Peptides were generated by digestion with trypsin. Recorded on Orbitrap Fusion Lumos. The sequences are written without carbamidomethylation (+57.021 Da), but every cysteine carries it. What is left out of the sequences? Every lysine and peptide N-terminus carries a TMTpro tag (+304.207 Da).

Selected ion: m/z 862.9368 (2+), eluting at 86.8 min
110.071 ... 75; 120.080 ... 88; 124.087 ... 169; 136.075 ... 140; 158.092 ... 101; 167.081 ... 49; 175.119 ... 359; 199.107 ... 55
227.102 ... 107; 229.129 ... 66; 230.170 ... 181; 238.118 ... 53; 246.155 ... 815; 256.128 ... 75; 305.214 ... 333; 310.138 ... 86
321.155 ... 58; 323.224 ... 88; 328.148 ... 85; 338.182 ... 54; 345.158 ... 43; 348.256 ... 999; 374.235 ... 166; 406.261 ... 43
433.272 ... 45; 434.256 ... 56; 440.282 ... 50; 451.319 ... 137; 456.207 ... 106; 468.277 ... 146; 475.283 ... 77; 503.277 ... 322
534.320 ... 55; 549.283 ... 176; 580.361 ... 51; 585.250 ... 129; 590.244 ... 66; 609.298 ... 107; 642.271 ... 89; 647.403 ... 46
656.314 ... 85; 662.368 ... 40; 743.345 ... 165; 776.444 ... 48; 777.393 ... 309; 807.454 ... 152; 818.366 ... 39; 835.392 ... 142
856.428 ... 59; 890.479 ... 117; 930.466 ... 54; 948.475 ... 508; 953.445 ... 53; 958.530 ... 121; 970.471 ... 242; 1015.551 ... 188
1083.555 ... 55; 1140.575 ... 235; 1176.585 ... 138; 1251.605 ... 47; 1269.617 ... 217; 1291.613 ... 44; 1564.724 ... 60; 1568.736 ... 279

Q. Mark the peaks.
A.
- 120.080: F immonium
- 158.092: y1-NH3
- 175.119: y1
- 229.129: y2-NH3
- 246.155: y2
- 305.214: intact tag
- 310.138: internal-PET-H2O
- 328.148: internal-PET
- 406.261: a1
- 434.256: b1
- 549.283: b2
- 590.244: internal-PETFD
- 609.298: y5
- 662.368: b3
- 777.393: b4
- 818.366: y7-NH3
- 835.392: y7
- 890.479: b5
- 930.466: y8-H2O
- 948.475: y8
- 1176.585: y10
- 1291.613: y11

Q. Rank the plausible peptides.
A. EDIDLPETFDAR (0.99)